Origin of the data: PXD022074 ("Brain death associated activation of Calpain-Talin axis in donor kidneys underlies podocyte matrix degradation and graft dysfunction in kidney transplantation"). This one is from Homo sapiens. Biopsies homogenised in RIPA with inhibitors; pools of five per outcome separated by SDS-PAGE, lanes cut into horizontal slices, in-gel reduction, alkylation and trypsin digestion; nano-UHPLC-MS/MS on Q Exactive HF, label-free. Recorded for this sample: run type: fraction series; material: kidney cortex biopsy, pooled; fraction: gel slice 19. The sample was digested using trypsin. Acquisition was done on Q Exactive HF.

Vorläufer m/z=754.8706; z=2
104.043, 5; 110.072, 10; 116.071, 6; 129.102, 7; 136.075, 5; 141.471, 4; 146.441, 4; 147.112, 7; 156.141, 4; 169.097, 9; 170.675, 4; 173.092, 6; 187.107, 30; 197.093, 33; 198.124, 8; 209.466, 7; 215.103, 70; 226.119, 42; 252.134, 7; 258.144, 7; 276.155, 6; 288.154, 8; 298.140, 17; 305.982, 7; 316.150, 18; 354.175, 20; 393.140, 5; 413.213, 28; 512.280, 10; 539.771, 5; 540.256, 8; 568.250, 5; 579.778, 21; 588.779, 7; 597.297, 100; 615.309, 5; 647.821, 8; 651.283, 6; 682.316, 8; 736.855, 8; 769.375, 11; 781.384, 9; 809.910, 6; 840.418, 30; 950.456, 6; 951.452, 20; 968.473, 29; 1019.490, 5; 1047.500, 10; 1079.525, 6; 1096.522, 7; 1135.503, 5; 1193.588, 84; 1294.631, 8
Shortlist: {"(ac)-TATPQQAQEVHEK": "85%"}
Modifications: acetylation on the N-terminus
Elemental formula: C63H101N19O24
Calculated monoisotopic mass: 1507.7267 Da
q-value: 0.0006
Source protein: Triosephosphate isomerase (TPI1, P60174)
Residues: 176-188
Species: Homo sapiens
Observed mass: 1507.727 Da
Stretches of unproven order: T1-A2, P4-Q5, Q8-E9
Fragment matches: 110.072 -> imm. H, 116.071 -> a1, 129.102 -> y1-H2O, 147.112 -> y1, 173.092 -> int. AT, 187.107 -> a2, 197.093 -> b2-H2O, 198.124 -> int. PQ-CO, 215.103 -> b2, 226.119 -> int. PQ, 258.144 -> y2-H2O, 276.155 -> y2, 288.154 -> a3, 298.140 -> b3-H2O, 316.150 -> b3, 354.175 -> int. PQQ, 413.213 -> y3, 512.280 -> y4, 540.256 -> y9-NH3^2, 588.779 -> y10-NH3^2, 597.297 -> y10^2, 647.821 -> y11^2, 682.316 -> int. PQQAQE, 769.375 -> y6, 840.418 -> y7, 951.452 -> y8-NH3, 968.473 -> y8, 1096.522 -> b10, 1193.588 -> y10, 1294.631 -> y11